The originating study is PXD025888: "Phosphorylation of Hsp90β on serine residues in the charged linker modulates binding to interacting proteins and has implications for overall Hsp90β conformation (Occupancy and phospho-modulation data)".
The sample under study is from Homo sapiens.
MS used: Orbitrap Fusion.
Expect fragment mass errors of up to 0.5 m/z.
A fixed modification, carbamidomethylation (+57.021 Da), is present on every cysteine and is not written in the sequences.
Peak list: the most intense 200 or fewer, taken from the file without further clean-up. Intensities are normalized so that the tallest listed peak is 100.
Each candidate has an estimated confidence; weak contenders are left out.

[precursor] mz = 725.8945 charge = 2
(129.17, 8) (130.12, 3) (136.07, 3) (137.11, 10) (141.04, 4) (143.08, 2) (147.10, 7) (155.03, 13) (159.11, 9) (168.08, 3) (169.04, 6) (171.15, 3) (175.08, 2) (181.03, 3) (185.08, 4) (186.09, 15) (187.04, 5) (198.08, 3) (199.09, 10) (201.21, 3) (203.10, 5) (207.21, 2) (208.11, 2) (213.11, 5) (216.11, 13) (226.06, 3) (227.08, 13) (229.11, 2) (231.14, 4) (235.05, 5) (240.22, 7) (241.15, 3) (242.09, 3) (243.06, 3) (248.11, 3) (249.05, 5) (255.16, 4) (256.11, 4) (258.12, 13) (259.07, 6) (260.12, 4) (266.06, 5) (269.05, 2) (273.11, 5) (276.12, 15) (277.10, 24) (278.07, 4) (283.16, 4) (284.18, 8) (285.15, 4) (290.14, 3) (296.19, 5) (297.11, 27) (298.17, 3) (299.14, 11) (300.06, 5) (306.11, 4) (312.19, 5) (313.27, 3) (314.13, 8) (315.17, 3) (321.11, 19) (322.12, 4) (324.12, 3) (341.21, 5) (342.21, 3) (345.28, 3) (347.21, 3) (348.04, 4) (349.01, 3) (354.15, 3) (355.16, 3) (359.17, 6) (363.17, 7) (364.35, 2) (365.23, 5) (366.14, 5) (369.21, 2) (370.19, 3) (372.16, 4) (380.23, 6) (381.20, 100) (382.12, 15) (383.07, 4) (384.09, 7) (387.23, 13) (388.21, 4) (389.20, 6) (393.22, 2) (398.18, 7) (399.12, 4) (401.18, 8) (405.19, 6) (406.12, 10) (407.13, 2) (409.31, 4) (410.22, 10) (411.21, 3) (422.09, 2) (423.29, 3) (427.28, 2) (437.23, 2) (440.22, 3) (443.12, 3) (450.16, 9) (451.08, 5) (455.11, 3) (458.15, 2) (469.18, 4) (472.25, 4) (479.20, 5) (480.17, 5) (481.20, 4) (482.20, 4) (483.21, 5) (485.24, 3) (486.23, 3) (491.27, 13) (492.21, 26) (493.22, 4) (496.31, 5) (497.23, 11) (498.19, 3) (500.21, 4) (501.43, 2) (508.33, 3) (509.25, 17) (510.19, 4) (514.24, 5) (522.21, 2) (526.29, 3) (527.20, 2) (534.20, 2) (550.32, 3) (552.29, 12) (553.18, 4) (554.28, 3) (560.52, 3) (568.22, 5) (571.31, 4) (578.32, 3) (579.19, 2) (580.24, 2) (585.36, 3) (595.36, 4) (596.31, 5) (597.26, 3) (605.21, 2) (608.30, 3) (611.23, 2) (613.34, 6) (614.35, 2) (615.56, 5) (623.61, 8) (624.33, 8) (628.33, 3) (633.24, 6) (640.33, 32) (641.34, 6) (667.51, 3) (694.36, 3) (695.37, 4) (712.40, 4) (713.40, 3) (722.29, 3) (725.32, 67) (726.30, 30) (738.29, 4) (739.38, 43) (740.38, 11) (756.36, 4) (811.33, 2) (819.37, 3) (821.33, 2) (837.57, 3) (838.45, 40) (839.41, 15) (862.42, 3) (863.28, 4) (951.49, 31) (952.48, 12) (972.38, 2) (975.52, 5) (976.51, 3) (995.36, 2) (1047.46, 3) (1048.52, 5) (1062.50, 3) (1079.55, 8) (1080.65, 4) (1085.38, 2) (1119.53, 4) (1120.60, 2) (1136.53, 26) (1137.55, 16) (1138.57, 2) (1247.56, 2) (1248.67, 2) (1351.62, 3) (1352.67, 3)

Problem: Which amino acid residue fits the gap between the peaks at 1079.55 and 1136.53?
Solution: The gap comes to 56.98. The residue that fits is glycine (G), residue mass 57.02.

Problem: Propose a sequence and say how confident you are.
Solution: VSQGQLVVMQPEK[Label:13C(6)15N(2)] (near certain)

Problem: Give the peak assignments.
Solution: 137.11: y1-H2O+, 155.03: y1+, 159.11: a2+, 169.04: b2-H2O+, 284.18: y2+, 297.11: b3-H2O+, 354.15: b4-H2O+, 355.16: b4-NH3+, 363.17: y3-H2O+, 364.35: y3-H2O+ iso1, 372.16: b4+, 381.20: y3+, 382.12: y3+ iso1, 472.25: a5+, 482.20: b5-H2O+, 483.21: b5-NH3+, 491.27: y4-H2O+, 492.21: y4-NH3+, 493.22: y4-NH3+ iso1, 500.21: b5+, 509.25: y4+, 510.19: y4+ iso1, 596.31: b6-NH3+, 613.34: b6+, 614.35: b6+ iso1, 640.33: y5+, 641.34: y5+ iso1, 694.36: b7-H2O+, 695.37: b7-NH3+, 712.40: b7+, 739.38: y6+, 740.38: y6+ iso1, 838.45: y7+, 839.41: y7+ iso1, 951.49: y8+, 952.48: y8+ iso1, 1079.55: y9+, 1080.65: y9+ iso1, 1136.53: y10+, 1137.55: y10+ iso1

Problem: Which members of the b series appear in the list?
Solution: b4, b5, b6 and b7.

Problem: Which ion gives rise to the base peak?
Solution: Assignment for m/z 381.20: y3+, i.e. the last 3 residues (PEK), charge 1+.

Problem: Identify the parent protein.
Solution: Protein disulfide-isomerase A4 (PDIA4, P13667), residues 350 to 362.

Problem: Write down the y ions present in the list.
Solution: y1, y2, y3, y4, y5, y6, y7, y8, y9 and y10.